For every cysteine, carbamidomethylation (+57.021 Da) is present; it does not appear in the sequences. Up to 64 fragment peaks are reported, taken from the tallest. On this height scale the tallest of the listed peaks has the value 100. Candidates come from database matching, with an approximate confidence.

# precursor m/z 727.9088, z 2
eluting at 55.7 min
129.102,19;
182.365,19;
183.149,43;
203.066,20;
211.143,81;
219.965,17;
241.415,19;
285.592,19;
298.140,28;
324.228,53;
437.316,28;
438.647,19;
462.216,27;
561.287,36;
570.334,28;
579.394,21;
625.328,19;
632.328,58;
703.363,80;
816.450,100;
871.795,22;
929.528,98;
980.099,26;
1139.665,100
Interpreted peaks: y4 (462.216), y5 +V (561.287), y6 +A (632.328), y7 +A (703.363), y8 +L (816.450), y9 +L (929.528), y11 +PL (1139.665), y11^2 (570.334), b2 +DS (203.066), y1-H2O (129.102), b3-H2O (298.140), int. LP-CO (183.149), int. LP (211.143), int. LPL (324.228)
Sequence: DSLPLLLAAVEEGK (0.99)
Modified residues: none
Theoretical neutral mass: 1453.8028 Da
Error: +0.2 ppm
Share of listed intensity explained: 79%
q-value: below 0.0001
From protein: Multifunctional protein URA2 (URA2, P07259)
Position in protein: 1742-1755
Protein's organism: Saccharomyces cerevisiae
Order not fixed by the main ion series: D1-S2, P4-L5, E11-K14

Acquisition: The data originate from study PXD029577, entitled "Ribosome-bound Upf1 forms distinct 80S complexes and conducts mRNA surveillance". Sample: Saccharomyces cerevisiae. Conditions of this sample: method: Orbitrap Fusion Lumos, C-terminal FLAG tag dataset. Proteolytic enzyme: trypsin.